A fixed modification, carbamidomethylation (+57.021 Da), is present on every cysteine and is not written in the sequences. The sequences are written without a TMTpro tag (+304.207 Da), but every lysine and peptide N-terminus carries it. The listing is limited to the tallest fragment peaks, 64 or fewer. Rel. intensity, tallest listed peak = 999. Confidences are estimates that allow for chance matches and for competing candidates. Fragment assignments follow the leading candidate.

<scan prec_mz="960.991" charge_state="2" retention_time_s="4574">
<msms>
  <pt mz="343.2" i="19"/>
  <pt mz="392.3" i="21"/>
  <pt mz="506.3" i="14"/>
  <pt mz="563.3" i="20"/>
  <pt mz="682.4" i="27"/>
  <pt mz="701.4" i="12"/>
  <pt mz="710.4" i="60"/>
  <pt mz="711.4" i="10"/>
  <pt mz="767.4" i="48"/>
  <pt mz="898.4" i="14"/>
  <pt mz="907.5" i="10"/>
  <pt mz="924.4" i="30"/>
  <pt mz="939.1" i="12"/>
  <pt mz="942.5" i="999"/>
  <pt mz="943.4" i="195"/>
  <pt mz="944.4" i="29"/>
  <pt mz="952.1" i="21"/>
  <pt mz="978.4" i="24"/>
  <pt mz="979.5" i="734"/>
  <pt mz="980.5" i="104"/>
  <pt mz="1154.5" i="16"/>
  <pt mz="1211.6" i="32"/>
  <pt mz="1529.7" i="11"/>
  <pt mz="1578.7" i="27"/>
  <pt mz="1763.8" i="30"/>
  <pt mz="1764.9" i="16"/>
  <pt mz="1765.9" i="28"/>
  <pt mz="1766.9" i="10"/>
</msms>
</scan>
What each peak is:
y3 343.2
y7 701.4
y10 942.5
y12 1154.5
y13 1211.6
y17 1529.7
b1 392.3
b3 506.3
b4 563.3
b5 710.4
b6 767.4
b8 979.5
b15 1578.7
y10-H2O 924.4
a5 682.4
precursor-H2O++ 952.1
b5 iso1 711.4
y10 iso1 943.4
b8 iso1 980.5
Peptide candidates:
1. SGGGFGPDPGSGTTVPAR, probability 90%
PTMs: only the fixed ones
Chemical formula: C76[13C]7H130N22[15N]2O28
Monoisotopic mass: 1919.9662 Da
Matched intensity: 93%
Backbone bonds with an ion: 8 of 17
Species: Homo sapiens
Observed mass: 1919.967 Da

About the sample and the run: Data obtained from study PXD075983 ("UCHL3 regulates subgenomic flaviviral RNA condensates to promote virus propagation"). The sample under study is from Homo sapiens. Experimental condition: strain: HEK293; material: streptavidin pulldown of cell lysate; extract: biotinylated proteins (BASU proximity labelling, streptavidin enrichment); mixed conditions: ZIKV sfRNA-BoxB or control RNA motif, Zika virus or mock infection. Protease: trypsin. Spectra were acquired by CID fragmentation; the instrument was Q Exactive HF. Fragment tolerance: 0.5 m/z.